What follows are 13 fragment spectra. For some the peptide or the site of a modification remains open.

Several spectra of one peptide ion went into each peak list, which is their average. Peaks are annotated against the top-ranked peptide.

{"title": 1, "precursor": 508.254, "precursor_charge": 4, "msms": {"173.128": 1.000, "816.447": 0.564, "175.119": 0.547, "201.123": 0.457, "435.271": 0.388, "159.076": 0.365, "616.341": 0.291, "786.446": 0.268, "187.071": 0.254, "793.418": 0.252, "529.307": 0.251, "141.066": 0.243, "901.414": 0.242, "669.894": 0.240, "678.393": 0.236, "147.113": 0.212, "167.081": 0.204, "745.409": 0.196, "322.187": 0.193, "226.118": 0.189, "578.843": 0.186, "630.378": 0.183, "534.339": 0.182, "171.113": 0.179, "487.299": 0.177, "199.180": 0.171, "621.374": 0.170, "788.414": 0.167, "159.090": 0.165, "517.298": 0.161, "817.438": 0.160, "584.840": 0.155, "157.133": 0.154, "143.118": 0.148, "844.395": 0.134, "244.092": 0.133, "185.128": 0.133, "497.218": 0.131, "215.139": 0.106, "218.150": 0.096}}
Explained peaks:
175.12 y(1)
322.19 y(2)
435.27 y(3)
534.34 y(4)
621.37 y(5)
678.39 y(6)
793.42 y(7)
187.07 b(2)
244.09 b(3)
159.08 a(2)
What it could be:
1. GEGDSVHAGTVVQDGSVLFR: highly likely
From protein: Copper-exporting P-type ATPase (copA, Q59385); Taxon: Escherichia coli

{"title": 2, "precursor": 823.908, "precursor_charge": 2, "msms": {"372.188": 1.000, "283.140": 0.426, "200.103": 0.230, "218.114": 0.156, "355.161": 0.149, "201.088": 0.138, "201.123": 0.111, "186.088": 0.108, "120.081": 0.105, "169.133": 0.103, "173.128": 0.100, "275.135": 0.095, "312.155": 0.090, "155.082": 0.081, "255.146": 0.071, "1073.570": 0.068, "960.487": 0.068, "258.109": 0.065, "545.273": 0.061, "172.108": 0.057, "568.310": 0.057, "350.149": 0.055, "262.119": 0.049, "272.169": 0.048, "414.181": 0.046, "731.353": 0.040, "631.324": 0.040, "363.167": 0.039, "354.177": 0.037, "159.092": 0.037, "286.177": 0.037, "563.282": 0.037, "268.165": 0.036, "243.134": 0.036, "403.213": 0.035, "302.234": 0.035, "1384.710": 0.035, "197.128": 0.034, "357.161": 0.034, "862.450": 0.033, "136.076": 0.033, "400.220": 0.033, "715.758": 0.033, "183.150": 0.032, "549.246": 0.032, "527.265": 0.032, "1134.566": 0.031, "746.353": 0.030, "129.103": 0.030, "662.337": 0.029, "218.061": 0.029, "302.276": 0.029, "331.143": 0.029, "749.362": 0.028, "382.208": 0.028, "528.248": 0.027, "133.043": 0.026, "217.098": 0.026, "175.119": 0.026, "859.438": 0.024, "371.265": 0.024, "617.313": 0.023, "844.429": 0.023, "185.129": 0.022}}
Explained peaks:
175.12 y(1)
272.17 y(2)
403.21 y(3)
631.32 y(5)
746.35 y(6)
859.44 y(7)
960.49 y(8)
1073.57 y(9)
1384.71 y(12)
255.15 y(2)-NH3
120.08 immonium F
What it could be:
1. FN(deam)PDVLTLDVEMPR: highly likely
From protein: Protein-glutamate methylesterase/protein-glutamine glutaminase (cheB, P07330); Taxon: Escherichia coli

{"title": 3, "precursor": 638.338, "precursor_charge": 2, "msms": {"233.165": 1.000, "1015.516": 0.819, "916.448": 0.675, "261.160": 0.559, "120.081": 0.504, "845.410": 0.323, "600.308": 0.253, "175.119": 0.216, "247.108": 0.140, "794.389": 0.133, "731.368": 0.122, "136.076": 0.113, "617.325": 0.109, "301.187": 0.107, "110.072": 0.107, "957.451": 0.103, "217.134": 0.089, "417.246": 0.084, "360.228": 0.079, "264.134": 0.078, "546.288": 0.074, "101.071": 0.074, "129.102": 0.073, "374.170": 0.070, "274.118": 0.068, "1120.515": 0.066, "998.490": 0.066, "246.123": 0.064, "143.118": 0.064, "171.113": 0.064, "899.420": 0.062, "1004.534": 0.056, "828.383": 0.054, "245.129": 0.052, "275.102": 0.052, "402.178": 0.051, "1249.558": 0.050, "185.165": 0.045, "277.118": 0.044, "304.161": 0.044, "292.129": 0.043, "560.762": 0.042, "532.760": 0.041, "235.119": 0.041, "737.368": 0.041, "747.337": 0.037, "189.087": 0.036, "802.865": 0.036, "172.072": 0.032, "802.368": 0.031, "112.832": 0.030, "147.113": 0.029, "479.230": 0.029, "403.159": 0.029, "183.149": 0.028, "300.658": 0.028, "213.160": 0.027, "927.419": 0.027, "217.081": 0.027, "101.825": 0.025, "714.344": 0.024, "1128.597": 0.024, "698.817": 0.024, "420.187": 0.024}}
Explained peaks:
175.12 y(1)
304.16 y(2)
417.25 y(3)
546.29 y(4)
617.33 y(5)
731.37 y(6)
845.41 y(7)
916.45 y(8)
1015.52 y(9)
1128.60 y(10)
261.16 b(2)
360.23 b(3)
714.34 y(6)-NH3
828.38 y(7)-NH3
899.42 y(8)-NH3
998.49 y(9)-NH3
233.17 a(2)
143.12 internal VA-CO
171.11 internal VA
185.17 internal IV-CO
213.16 internal IV
120.08 immonium F
What it could be:
1. FIVANNAELER: almost certain

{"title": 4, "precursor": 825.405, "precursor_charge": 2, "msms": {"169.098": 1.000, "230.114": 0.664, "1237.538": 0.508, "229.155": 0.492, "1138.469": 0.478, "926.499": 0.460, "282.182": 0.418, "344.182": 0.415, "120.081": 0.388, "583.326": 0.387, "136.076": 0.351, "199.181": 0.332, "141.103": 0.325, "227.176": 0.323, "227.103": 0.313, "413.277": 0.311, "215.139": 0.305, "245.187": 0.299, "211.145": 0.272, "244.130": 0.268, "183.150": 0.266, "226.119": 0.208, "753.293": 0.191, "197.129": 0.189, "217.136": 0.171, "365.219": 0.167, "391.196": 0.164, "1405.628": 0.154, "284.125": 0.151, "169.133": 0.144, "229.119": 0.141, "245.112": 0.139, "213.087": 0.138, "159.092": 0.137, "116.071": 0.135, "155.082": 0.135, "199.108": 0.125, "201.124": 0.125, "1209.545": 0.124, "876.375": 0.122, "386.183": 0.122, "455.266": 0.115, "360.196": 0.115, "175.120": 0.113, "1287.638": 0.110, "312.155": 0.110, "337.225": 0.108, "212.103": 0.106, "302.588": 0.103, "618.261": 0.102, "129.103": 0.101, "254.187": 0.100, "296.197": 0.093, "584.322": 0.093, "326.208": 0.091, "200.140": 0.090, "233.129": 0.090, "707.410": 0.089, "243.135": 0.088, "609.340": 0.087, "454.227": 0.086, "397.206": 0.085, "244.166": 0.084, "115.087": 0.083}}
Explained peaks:
245.19 y(2)
413.28 y(4)
386.18 b(3)
876.38 b(7)
1138.47 b(9)
1237.54 b(10)
1405.63 b(12)
227.18 y(2)-H2O
1209.55 a(10)
120.08 immonium F
What it could be:
1. FTHPFMDFDVPAIL: highly likely

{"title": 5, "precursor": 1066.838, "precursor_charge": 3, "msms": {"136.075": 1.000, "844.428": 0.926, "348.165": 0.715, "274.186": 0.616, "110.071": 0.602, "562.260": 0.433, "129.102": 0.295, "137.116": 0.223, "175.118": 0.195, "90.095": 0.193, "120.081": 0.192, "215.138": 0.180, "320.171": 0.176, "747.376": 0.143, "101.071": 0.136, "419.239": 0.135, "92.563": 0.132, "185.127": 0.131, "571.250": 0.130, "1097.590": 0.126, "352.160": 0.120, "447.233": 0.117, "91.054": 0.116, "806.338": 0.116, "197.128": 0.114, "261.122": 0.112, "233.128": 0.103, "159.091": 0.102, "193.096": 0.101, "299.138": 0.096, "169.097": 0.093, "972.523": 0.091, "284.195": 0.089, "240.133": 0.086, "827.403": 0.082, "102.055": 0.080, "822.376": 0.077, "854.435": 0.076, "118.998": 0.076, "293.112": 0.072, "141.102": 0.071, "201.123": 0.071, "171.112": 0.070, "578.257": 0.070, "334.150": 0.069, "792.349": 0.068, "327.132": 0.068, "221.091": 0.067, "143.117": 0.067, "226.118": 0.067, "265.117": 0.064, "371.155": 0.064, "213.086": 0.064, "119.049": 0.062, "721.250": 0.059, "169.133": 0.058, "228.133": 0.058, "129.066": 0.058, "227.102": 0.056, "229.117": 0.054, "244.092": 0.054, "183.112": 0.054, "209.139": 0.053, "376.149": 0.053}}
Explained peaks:
175.12 y(1)
274.19 y(2)
747.38 y(6)
844.43 y(7)
972.52 y(8)
348.17 b(3)
447.23 b(4)
562.26 b(5)
822.38 b(7)
827.40 y(7)-NH3
193.10 b(2)-H2O
183.11 a(2)
320.17 a(3)
419.24 a(4)
213.09 internal DP
228.13 internal IN
233.13 internal PY-CO
261.12 internal PY
265.12 internal TY
293.11 internal YE
299.14 internal YY-CO
327.13 internal YY
352.16 internal HVD
376.15 internal DPY
571.25 internal PPFND
578.26 internal PYLCT
101.07 immonium Q
102.06 immonium E
110.07 immonium H
120.08 immonium F
136.08 immonium Y
What it could be:
1. E(pyro)VHVDPYLCTYYYEINNQKPPFNDVR: highly likely
From protein: Periplasmic oligopeptide-binding protein OppA (oppA, P23843); Taxon: Escherichia coli

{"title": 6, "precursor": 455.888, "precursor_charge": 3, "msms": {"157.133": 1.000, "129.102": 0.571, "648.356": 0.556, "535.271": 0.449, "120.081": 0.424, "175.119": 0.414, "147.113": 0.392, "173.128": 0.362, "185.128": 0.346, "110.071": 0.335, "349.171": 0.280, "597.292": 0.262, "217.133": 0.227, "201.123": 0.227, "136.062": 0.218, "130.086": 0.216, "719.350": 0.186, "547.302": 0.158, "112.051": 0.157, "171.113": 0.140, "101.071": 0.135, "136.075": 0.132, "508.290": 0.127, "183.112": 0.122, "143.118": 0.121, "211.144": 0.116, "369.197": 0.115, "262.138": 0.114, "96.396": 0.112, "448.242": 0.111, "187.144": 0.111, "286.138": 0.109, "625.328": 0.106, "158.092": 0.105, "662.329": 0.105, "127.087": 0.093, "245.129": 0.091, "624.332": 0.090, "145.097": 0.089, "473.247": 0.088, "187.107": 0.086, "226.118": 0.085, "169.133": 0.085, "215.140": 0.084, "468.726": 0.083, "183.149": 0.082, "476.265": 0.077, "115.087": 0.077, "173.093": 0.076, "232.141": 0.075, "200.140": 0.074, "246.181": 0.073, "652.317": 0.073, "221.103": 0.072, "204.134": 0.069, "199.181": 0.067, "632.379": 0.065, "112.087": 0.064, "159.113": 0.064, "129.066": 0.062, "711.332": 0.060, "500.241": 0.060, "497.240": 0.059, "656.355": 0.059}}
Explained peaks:
175.12 y(1)
232.14 y(2)
369.20 y(3)
500.24 y(4)
597.29 y(5)
711.33 y(6)
468.73 y(9)^2+
497.24 y(10)^2+
129.07 b(2)
226.12 b(3)
158.09 y(1)-NH3
101.07 a(2)
110.07 immonium H
112.09 immonium R-NH3
120.08 immonium F
What it could be:
1. GAPFGPGANPMHGR: almost certain
From protein: Formate acetyltransferase 1 (pflB, P09373); Taxon: Escherichia coli

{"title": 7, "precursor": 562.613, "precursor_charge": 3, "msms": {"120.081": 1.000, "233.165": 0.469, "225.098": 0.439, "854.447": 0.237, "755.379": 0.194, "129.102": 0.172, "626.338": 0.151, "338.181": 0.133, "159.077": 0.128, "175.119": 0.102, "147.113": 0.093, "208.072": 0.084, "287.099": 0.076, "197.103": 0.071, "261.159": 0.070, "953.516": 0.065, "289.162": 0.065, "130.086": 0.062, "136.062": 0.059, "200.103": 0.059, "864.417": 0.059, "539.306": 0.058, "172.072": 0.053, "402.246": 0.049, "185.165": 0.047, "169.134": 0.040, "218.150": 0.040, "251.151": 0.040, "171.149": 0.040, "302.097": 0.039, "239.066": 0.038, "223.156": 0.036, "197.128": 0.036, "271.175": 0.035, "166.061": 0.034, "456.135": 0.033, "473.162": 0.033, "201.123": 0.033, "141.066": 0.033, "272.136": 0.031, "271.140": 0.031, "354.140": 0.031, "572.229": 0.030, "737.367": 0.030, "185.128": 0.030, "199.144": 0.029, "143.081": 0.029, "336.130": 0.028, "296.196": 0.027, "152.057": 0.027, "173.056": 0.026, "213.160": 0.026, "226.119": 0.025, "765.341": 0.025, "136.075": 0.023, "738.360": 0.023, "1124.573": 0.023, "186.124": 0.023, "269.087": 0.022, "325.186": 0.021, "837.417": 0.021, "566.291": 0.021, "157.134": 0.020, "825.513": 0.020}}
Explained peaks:
175.12 y(1)
289.16 y(2)
402.25 y(3)
539.31 y(4)
626.34 y(5)
755.38 y(6)
854.45 y(7)
953.52 y(8)
1124.57 y(10)
261.16 b(2)
272.14 y(2)-NH3
737.37 y(6)-H2O
738.36 y(6)-NH3
837.42 y(7)-NH3
233.17 a(2)
171.15 internal VV-CO
172.07 internal GN
173.06 internal DG
197.10 internal SH-CO
199.14 internal VV
223.16 internal HI-CO
225.10 internal SH
251.15 internal HI
271.14 internal GNV
287.10 internal DGN
302.10 internal DAD
336.13 internal ESH-H2O
338.18 internal SHI
354.14 internal ESH
120.08 immonium F
What it could be:
1. FIDADGNVVESHINR: almost certain

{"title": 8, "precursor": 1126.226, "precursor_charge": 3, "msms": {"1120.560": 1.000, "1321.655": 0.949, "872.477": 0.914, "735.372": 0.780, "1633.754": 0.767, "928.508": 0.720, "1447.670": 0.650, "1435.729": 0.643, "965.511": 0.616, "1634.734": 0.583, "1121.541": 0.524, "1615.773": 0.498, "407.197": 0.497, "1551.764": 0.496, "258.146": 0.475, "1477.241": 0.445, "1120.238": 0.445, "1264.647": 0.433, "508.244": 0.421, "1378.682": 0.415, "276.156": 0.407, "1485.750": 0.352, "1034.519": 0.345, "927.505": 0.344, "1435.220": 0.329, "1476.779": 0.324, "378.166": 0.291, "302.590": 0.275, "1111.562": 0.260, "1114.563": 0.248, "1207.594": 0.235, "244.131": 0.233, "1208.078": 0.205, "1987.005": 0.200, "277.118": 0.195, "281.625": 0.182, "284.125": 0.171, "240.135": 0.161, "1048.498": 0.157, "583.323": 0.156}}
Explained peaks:
276.16 y(2)
407.20 y(3)
508.24 y(4)
735.37 y(6)
872.48 y(15)^2+
965.51 y(17)^2+
277.12 b(2)
1048.50 b(8)
1447.67 b(12)
1633.75 b(14)
1207.59 b(21)^2+
1321.66 b(23)^2+
1378.68 b(24)^2+
1435.22 b(25)^2+
1485.75 b(26)^2+
1615.77 b(28)^2+
258.15 y(2)-H2O
1477.24 b(26)-NH3^2+
1120.24 p-H2O^3+
1120.56 p-NH3^3+
1208.08 b(21)^2+ 13C
1435.73 b(25)^2+ 13C
1634.73 b(14) 13C
What it could be:
1. FEMEQNLRQGVDADINGLRQVLDNLTMEK: highly likely

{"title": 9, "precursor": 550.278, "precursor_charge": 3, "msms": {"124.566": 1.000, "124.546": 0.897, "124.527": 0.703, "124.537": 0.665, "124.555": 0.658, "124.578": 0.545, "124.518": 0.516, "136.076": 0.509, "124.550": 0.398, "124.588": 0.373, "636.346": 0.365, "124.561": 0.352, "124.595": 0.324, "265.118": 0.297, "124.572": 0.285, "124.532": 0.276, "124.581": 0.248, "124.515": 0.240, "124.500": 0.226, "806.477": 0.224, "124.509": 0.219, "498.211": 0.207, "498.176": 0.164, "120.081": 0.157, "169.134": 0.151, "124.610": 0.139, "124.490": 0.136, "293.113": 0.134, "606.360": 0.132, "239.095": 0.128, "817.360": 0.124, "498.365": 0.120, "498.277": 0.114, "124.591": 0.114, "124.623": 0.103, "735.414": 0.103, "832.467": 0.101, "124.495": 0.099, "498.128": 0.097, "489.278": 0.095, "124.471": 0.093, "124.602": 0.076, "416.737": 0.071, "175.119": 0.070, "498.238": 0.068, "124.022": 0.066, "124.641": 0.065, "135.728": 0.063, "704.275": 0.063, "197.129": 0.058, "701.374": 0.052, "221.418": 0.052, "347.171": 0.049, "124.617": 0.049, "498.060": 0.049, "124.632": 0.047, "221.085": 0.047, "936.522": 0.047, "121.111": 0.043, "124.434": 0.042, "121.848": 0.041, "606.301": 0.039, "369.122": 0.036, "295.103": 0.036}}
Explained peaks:
175.12 y(1)
489.28 y(4)
636.35 y(5)
735.41 y(6)
832.47 y(7)
416.74 y(7)^2+
704.28 b(7)
817.36 b(8)
606.30 b(7)-H3PO4
498.24 b(10)-H2O^2+
120.08 immonium F
What it could be:
1. GGTT(ph)HLGLPVFNTVR: about even
2. GGT(ph)THLGLPVFNTVR: about even
The doubt is over which residue is modified.
From protein: Succinate--CoA ligase [ADP-forming] subunit alpha (sucD, P0AGE9); Taxon: Escherichia coli

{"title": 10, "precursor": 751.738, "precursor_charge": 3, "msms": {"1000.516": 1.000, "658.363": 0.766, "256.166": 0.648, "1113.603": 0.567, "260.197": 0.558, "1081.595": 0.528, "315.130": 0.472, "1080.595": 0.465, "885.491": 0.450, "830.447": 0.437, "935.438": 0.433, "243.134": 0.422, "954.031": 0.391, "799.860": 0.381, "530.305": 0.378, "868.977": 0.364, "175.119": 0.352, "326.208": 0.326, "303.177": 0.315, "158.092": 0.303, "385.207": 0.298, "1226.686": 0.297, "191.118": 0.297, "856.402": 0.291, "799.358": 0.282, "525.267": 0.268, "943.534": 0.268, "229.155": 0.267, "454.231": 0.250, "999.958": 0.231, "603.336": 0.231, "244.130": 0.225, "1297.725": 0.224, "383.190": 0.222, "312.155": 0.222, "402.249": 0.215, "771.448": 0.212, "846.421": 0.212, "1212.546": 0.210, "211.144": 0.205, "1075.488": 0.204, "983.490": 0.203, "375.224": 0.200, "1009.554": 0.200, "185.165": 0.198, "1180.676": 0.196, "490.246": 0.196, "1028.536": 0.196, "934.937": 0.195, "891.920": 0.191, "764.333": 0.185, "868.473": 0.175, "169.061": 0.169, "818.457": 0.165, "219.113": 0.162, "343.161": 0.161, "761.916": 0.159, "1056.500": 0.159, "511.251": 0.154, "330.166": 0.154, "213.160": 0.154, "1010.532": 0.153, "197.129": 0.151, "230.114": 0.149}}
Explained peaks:
175.12 y(1)
830.45 y(7)
943.53 y(8)
1080.60 y(9)
761.92 y(13)^2+
818.46 y(14)^2+
954.03 y(17)^2+
219.11 b(2)
846.42 b(8)
868.98 b(16)^2+
158.09 y(1)-NH3
1009.55 y(18)-NH3^2+
1056.50 b(10)-H2O
191.12 a(2)
312.16 internal TLD-H2O
330.17 internal TLD
1081.60 y(9) 13C
What it could be:
1. FAQGLTLDN(deam)LVHLANQQLTR: almost certain
From protein: Nuclease SbcCD subunit C (sbcC, P13458); Taxon: Escherichia coli

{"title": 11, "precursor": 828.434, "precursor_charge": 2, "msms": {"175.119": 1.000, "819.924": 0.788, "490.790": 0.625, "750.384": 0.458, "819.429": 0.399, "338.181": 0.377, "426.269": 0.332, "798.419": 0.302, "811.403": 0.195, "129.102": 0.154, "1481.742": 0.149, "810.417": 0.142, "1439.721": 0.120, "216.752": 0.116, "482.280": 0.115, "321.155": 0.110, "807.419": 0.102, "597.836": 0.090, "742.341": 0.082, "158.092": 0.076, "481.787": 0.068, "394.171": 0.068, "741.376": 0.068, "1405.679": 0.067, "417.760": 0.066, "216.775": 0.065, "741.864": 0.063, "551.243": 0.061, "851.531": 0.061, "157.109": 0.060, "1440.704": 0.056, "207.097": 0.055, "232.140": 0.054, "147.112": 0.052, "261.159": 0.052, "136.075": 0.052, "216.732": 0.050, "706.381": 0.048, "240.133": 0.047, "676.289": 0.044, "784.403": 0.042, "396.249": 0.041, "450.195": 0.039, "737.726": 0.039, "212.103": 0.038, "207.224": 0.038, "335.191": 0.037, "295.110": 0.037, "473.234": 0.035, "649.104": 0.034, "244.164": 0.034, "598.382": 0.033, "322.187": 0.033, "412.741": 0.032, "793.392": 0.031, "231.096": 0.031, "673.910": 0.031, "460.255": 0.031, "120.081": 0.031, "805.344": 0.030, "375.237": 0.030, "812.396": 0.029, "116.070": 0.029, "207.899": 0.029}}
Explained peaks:
175.12 y(1)
598.38 y(5)
851.53 y(7)
426.27 y(7)^2+
490.79 y(8)^2+
597.84 y(10)^2+
676.29 b(6)
1481.74 b(13)
741.38 b(13)^2+
157.11 y(1)-H2O
158.09 y(1)-NH3
417.76 y(7)-NH3^2+
481.79 y(8)-H2O^2+
482.28 y(8)-NH3^2+
819.43 p-H2O^2+
819.92 p-NH3^2+
120.08 immonium F
What it could be:
1. FNAEVDEPRPGLRR: highly likely
From protein: 3-mercaptopyruvate sulfurtransferase (sseA, P31142); Taxon: Escherichia coli

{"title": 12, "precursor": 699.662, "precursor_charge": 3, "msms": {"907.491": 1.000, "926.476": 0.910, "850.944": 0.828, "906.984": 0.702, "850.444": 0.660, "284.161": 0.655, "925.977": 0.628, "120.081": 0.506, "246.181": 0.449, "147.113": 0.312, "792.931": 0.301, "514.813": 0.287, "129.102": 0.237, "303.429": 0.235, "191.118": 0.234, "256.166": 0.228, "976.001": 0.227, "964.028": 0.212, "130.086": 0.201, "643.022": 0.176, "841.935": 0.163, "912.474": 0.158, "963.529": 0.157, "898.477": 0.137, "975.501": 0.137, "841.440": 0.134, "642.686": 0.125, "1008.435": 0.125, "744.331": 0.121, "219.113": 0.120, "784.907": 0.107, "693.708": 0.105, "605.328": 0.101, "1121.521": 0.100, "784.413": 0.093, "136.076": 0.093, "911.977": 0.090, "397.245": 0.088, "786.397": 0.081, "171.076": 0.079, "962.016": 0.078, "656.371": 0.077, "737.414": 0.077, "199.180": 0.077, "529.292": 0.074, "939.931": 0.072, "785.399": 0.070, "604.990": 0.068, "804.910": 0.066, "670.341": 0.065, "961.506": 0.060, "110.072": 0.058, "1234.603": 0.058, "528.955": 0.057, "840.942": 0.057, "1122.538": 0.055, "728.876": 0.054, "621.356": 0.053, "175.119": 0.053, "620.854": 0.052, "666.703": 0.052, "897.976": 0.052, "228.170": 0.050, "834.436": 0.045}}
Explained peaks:
175.12 y(1)
744.33 y(6)
1008.44 y(8)
1121.52 y(9)
1234.60 y(10)
939.93 y(16)^2+
219.11 b(2)
191.12 a(2)
110.07 immonium H
120.08 immonium F
136.08 immonium Y
1122.54 y(9) 13C
What it could be:
1. FADSFASHLLTYGGEYYR: highly likely

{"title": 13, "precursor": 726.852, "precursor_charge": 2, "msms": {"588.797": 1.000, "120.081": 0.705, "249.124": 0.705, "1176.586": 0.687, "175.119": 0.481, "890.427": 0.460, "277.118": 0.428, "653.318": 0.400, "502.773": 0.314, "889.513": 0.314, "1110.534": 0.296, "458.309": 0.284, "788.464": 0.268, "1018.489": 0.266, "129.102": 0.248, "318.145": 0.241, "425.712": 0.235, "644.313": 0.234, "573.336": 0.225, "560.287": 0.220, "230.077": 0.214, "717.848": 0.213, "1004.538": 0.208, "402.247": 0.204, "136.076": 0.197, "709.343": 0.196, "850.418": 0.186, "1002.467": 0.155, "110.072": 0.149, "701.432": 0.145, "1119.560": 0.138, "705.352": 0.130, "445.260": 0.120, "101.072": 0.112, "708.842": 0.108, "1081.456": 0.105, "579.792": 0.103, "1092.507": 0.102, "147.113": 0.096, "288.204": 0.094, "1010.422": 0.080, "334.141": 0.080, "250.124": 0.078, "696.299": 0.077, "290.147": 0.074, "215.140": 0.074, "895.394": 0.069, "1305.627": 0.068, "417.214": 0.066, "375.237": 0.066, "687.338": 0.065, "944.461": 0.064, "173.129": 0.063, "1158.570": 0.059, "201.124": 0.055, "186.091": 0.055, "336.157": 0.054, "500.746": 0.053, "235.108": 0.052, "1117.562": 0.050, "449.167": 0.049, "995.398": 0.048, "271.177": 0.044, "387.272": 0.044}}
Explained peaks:
175.12 y(1)
288.20 y(2)
387.27 y(3)
458.31 y(4)
573.34 y(5)
701.43 y(6)
788.46 y(7)
889.51 y(8)
445.26 y(8)^2+
1004.54 y(9)
502.77 y(9)^2+
1119.56 y(10)
560.29 y(10)^2+
1176.59 y(11)
588.80 y(11)^2+
1305.63 y(12)
653.32 y(12)^2+
277.12 b(2)
334.14 b(3)
449.17 b(4)
995.40 b(9)
271.18 y(2)-NH3
1158.57 y(11)-H2O
579.79 y(11)-H2O^2+
644.31 y(12)-H2O^2+
249.12 a(2)
717.85 p-H2O^2+
120.08 immonium F
250.12 a(2) 13C
What it could be:
1. FEGN(deam)DTSKDAVLR: almost certain
From protein: Outer membrane protein assembly factor BamA (bamA, P0A940); Taxon: Escherichia coli

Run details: Sample species: Escherichia coli. Which fragmentation method? HCD.